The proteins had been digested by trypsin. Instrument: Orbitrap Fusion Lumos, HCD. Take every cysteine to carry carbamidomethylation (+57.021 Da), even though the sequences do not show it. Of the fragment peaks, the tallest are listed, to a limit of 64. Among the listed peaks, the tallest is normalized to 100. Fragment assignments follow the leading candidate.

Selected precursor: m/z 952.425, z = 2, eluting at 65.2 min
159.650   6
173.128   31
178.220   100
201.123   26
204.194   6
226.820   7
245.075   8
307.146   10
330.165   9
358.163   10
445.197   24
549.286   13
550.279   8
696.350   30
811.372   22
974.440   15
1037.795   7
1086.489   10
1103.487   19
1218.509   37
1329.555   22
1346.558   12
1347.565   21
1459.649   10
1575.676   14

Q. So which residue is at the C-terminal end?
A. The residue is lysine (K).

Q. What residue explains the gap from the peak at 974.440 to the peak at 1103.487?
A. The interval measures 129.047 and matches glutamate (E), residue mass 129.043.

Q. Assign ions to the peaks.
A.
173.128	a(2)
201.123	b(2)
245.075	ED internal
307.146	y(2)
330.165	b(3)
358.163	LED internal
445.197	b(4)
549.286	y(3)
696.350	y(4)
811.372	y(5)
974.440	y(6)
1103.487	y(7)
1218.509	y(8)
1329.555	y(9)-NH3
1346.558	y(9)
1459.649	y(10)

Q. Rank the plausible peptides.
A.
  SLEDLQDEYDFK(+114.04)CK (almost certain, 99%)

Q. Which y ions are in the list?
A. y2, y3, y4, y5, y6, y7, y8, y9 and y10.